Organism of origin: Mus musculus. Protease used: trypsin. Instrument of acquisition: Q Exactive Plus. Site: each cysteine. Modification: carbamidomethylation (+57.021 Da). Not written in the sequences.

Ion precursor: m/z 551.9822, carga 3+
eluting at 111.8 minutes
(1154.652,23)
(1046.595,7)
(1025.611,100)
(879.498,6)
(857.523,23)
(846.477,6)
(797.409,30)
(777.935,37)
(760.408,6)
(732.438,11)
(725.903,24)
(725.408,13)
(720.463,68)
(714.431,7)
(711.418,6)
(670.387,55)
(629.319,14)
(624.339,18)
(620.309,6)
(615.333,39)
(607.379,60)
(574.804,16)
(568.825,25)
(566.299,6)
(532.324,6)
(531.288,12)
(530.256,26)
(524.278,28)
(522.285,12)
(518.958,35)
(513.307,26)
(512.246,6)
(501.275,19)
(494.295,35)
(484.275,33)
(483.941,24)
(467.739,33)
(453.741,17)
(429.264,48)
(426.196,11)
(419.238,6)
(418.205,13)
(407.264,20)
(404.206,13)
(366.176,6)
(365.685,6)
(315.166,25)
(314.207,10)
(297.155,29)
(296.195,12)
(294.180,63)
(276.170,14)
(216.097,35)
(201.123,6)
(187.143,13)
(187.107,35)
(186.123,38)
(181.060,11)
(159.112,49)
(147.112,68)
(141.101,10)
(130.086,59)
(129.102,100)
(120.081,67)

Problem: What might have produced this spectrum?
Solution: VSQGKEPAHLLSLFK
Confidence in the match: 99%

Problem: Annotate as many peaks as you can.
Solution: Imm-F (120.081), y1-H2O (129.102), y1-NH3 (130.086), y1 (147.112), a2 (159.112), internal GK (186.123), b2 (187.107), internal LS (201.123), internal SQ (216.097), y2-H2O (276.170), y2 (294.180), internal LLS-H2O (296.195), b3-H2O (297.155), internal LLS (314.207), b3 (315.166), y3 (407.264), internal PAHL (419.238), y7++ (429.264), b9++ (467.739), y4 (494.295), y9++ (513.307), y14+++ (518.958), b10++ (524.278), internal PAHLL (532.324), y10-H2O++ (568.825), y5 (607.379), b12-H2O++ (615.333), b12++ (624.339), b6 (629.319), y12++ (670.387), y6 (720.463), y13-H2O++ (725.408), y13-NH3++ (725.903), y14++ (777.935), b8 (797.409), y7 (857.523), y9 (1025.611), y10 (1154.652)